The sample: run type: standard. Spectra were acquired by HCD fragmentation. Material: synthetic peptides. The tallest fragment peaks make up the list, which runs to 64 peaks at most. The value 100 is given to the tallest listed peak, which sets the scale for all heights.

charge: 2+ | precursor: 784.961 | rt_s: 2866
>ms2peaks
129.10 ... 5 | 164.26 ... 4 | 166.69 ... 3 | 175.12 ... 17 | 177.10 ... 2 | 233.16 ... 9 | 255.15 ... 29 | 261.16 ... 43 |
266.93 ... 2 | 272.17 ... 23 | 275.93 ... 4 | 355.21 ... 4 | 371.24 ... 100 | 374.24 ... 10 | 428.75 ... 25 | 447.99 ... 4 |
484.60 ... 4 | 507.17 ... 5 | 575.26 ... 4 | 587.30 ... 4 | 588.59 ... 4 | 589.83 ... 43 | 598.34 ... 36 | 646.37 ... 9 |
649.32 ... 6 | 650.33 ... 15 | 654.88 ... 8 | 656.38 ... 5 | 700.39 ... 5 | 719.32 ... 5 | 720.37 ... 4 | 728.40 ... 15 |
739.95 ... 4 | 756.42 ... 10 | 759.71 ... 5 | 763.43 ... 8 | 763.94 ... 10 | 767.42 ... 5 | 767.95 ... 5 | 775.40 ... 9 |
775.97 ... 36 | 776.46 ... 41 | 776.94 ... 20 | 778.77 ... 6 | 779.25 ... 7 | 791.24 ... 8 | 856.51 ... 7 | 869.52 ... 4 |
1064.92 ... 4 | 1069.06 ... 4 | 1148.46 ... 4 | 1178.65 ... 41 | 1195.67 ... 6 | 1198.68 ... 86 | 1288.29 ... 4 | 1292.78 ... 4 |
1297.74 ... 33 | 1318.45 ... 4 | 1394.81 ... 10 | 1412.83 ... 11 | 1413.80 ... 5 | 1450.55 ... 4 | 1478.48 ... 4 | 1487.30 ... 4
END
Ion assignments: {"175.12": "y1", "233.16": "a2", "255.15": "y2-17", "261.16": "b2", "272.17": "y2", "371.24": "y3", "374.24": "b3", "428.75": "y7(2+)", "589.83": "y10-17(2+)", "598.34": "y10(2+)", "646.37": "y11-17(2+)", "654.88": "y11(2+)", "700.39": "y6", "775.97": "precursor-18(2+)", "776.46": "precursor-17(2+)", "856.51": "y7", "869.52": "b7", "1178.65": "y10-17", "1195.67": "y10", "1198.68": "b10", "1297.74": "b11", "1394.81": "b12"}
Peptide call: FLLPLERISEVPR, confident
Mods: none
Matched intensity: 71%
Backbone bonds with an ion: 7 of 12
Residues the ladder does not order: F1-L2, P4-E6, I8-E10